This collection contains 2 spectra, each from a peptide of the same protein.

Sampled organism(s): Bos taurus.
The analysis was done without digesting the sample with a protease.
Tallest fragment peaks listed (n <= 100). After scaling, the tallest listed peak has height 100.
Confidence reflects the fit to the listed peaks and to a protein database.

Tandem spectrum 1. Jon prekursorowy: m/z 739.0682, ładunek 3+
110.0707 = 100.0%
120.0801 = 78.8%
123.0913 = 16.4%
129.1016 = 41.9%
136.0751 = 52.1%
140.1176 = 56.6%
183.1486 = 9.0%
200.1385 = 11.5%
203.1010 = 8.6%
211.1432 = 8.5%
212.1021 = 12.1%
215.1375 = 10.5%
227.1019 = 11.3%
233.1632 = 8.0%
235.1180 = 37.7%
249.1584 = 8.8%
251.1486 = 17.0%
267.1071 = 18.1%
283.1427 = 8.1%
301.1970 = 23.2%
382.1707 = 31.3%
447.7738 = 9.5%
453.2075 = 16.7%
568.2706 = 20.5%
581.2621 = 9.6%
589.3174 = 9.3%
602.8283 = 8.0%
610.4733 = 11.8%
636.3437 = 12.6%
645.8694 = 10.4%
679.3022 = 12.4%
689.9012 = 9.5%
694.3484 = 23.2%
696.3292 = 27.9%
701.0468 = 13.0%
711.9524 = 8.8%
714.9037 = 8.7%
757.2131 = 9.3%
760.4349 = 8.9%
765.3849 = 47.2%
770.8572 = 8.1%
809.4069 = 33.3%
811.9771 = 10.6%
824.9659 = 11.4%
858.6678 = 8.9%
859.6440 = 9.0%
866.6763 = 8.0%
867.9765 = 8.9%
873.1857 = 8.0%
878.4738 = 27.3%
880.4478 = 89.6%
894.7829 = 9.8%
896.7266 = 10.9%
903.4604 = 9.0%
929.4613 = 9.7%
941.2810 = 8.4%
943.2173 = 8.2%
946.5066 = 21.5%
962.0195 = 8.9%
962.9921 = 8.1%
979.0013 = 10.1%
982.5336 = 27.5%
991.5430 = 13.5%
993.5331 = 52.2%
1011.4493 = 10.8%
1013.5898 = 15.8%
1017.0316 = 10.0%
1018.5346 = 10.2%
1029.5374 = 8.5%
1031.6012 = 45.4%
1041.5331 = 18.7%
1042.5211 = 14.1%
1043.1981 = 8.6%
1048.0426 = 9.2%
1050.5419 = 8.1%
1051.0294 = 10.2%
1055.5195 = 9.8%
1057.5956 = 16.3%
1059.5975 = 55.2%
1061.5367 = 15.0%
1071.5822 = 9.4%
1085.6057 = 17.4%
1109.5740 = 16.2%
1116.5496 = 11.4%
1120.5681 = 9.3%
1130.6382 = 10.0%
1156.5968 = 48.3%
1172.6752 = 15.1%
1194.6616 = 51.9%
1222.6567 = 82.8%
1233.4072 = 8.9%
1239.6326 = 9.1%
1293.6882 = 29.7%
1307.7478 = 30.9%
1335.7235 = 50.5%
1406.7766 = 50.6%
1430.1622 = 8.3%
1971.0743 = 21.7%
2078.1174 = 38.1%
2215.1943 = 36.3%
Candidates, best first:
  HPPEKPLFLYLALQSVHEP 0.99
Assignments: 110.0707 -> Imm-H, 120.0801 -> Imm-F, 136.0751 -> Imm-Y, 183.1486 -> int PL-CO, 211.1432 -> int PL, 227.1019 -> y2-H2O, 235.1180 -> b2, 267.1071 -> int HE, 382.1707 -> y3, 453.2075 -> int SVHE, 568.2706 -> y5, 602.8283 -> b10-H2O(2+), 679.3022 -> y6-NH3, 696.3292 -> y6, 760.4349 -> b13(2+), 809.4069 -> y7, 867.9765 -> b15(2+), 880.4478 -> y8, 946.5066 -> b8, 982.5336 -> y17-NH3(2+), 993.5331 -> y9, 1031.6012 -> a9, 1059.5975 -> b9, 1156.5968 -> y10, 1194.6616 -> a10, 1222.6567 -> b10, 1406.7766 -> b12, 1971.0743 -> b17, 2078.1174 -> y18, 2215.1943 -> p

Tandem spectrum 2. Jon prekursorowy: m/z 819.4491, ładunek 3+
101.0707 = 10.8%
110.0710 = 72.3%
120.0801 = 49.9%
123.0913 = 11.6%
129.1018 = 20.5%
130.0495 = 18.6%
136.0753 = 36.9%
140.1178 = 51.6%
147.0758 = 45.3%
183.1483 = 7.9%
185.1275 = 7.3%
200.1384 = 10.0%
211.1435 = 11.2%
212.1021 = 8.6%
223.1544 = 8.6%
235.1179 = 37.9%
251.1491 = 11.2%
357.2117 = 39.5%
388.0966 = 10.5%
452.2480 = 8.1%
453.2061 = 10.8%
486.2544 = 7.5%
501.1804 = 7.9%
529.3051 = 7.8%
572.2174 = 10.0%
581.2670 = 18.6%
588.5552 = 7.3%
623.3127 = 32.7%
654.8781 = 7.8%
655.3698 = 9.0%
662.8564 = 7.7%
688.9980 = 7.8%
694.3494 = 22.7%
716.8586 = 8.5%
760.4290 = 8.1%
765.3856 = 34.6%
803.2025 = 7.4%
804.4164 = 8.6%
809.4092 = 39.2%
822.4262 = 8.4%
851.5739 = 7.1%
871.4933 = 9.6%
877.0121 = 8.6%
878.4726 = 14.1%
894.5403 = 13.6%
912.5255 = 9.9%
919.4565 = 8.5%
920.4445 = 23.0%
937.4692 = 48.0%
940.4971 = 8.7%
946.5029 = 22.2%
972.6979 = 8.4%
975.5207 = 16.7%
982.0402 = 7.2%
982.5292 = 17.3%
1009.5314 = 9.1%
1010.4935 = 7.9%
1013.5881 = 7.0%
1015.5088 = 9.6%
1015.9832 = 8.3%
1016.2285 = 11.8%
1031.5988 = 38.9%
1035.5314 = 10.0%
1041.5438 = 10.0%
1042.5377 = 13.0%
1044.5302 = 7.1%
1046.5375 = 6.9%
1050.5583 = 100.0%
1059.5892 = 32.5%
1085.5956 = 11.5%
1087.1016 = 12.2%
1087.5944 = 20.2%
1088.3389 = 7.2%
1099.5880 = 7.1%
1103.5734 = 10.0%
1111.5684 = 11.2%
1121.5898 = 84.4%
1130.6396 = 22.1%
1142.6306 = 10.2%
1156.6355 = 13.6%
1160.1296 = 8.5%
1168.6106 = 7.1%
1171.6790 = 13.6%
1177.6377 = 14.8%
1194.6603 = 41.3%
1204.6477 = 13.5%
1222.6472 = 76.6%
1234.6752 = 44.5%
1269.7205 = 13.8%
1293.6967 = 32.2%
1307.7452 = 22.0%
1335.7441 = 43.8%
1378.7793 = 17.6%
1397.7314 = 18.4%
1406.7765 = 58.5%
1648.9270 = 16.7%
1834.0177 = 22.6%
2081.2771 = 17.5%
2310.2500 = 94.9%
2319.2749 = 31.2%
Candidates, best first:
  HPPEKPLFLYLALQSVHEPLQ 0.99
Assignments: 101.0707 -> Imm-Q, 110.0710 -> Imm-H, 120.0801 -> Imm-F, 130.0495 -> y1-NH3, 136.0753 -> Imm-Y, 147.0758 -> y1, 183.1483 -> int PL-CO, 185.1275 -> int LA, 211.1435 -> int PL, 235.1179 -> b2, 357.2117 -> y3, 452.2480 -> int PPEK, 453.2061 -> int SVHE, 486.2544 -> y4, 623.3127 -> y5, 760.4290 -> b13(2+), 809.4092 -> y7, 919.4565 -> y8-H2O, 920.4445 -> y8-NH3, 937.4692 -> y8, 946.5029 -> b8, 1031.5988 -> a9, 1050.5583 -> y9, 1059.5892 -> b9, 1103.5734 -> y10-H2O, 1121.5898 -> y10, 1160.1296 -> y20(2+), 1194.6603 -> a10, 1204.6477 -> b10-H2O, 1222.6472 -> b10, 1234.6752 -> y11, 1307.7452 -> a11, 1335.7441 -> b11, 1378.7793 -> a12, 1397.7314 -> y12, 1406.7765 -> b12, 1834.0177 -> b16, 2310.2500 -> b20, 2319.2749 -> y20

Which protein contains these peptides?
ARSB protein (ARSB, A6QLZ3).

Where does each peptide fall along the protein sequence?
HPPEKPLFLYLALQSVHEP (226-244), HPPEKPLFLYLALQSVHEPLQ (226-246).

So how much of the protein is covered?
4% (21 of 533 residues).